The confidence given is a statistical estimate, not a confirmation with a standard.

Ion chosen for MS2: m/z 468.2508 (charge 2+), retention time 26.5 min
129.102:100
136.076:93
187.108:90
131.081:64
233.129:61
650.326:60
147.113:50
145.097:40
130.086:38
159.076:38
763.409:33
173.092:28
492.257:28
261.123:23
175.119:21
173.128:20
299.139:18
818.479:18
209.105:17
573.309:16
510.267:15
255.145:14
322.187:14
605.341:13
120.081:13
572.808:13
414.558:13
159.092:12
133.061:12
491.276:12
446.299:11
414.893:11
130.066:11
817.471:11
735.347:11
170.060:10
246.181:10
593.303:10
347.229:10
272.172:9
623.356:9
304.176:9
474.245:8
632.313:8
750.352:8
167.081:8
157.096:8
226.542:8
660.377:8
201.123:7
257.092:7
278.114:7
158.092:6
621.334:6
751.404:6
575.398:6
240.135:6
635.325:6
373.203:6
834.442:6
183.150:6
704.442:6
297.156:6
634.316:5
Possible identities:
  TAIGTGPYR, 0.98
Molecular formula: C41H66N12O13
Calculated mass: 934.4872 Da
Error: -0.2 ppm
Residues the ladder does not order: G6-Y8
Peak annotations: 136.076 [Y immonium] | 650.326 [y6] | 145.097 [a2] | 763.409 [y7] | 173.092 [b2] | 492.257 [y4] | 175.119 [y1] | 593.303 [y5] | 474.245 [y4-H2O] | 632.313 [y6-H2O] | 158.092 [y1-NH3] | 373.203 [y7-H2O++] | 834.442 [y8] | 297.156 [y5++]

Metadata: In terms of species, the sample is from Fervidobacterium pennivorans DSM 9078. Enzyme: trypsin. The experiment used Orbitrap Exploris 480 as its mass spectrometer.